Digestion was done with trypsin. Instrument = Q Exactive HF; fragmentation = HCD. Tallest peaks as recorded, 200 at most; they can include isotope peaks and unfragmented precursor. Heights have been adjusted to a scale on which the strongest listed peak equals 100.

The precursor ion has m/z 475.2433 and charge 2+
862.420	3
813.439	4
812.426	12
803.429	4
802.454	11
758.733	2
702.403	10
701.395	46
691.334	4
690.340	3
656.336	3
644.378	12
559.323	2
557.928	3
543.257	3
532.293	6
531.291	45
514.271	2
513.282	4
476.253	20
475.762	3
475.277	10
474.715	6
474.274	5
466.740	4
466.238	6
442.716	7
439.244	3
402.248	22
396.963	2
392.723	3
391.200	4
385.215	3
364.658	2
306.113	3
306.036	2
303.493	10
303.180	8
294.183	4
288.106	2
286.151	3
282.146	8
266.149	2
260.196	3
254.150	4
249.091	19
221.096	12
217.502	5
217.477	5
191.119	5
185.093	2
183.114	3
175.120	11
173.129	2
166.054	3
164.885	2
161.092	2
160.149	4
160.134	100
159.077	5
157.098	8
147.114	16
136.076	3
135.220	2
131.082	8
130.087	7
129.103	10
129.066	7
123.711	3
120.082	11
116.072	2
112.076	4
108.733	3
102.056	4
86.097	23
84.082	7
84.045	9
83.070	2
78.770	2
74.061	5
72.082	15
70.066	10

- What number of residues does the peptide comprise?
  8 residues in total.

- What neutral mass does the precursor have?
  948.472 Da, obtained as 2 × (m/z − 1.00728).

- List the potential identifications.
  * M[Oxidation]TGIEVQR, secure, 99%

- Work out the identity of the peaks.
  175.12 [y1], 303.18 [y2], 402.25 [y3], 531.29 [y4], 266.15 [y4²⁺], 644.38 [y5], 701.40 [y6], 802.45 [y7], 249.09 [b2], 306.11 [b3], 286.15 [y2-NH3], 385.22 [y3-NH3], 513.28 [y4-H2O], 514.27 [y4-NH3], 392.72 [y7-H2O²⁺], 185.09 [b2-CH4SO], 288.11 [b3-H2O], 221.10 [a2], 466.24 [p-H2O²⁺], 131.08 [int(TG-CO)], 159.08 [int(TG)], 72.08 [V immonium], 74.06 [T immonium], 84.05 [E-H2O immonium], 86.10 [L/I immonium], 102.06 [E immonium], 466.74 [p-H2O²⁺ M+1], 532.29 [y4 M+1], 702.40 [y6 M+1]

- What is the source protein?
  Serine-threonine kinase receptor-associated protein (wmd, Q9W1N4), residues 176 to 183.